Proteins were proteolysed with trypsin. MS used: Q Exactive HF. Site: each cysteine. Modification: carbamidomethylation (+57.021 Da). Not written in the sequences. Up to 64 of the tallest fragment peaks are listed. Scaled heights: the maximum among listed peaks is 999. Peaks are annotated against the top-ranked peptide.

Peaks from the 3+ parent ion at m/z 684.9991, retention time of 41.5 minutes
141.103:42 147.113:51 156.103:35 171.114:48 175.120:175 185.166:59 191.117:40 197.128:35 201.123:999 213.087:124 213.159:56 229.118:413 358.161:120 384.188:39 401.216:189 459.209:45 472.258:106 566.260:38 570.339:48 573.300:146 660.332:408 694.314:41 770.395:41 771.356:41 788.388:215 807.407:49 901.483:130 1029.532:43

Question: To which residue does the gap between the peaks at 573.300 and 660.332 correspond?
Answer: The difference is 87.032, which corresponds to serine (S), residue mass 87.032.

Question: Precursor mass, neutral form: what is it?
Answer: From (m/z − 1.00728) × 3 we get 2051.975 Da.

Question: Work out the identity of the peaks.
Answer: 175.120 y(1) +R, 401.216 y(3) +PE, 573.300 y(5) +TA, 660.332 y(6) +S, 788.388 y(7) +Q, 901.483 y(8) +L, 1029.532 y(9) +Q, 229.118 b(2) +DI, 358.161 b(3) +E, 459.209 b(4) +T, 384.188 y(3)-NH3, 771.356 y(7)-NH3, 201.123 a(2), 566.260 int PPANGE

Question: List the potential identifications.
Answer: DIETPPANGEQLQSTAPER (0.99)

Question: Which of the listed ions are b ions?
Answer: b2, b3 and b4.

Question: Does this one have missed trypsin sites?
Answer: Missed cleavages: none.

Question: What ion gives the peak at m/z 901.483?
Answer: You are looking at y(8) at m/z 901.483, which corresponds to the last 8 residues (LQSTAPER), charge 1+.

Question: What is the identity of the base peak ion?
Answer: What appears at m/z 201.123 is a(2), namely the first 2 residues (DI), charge 1+, minus CO.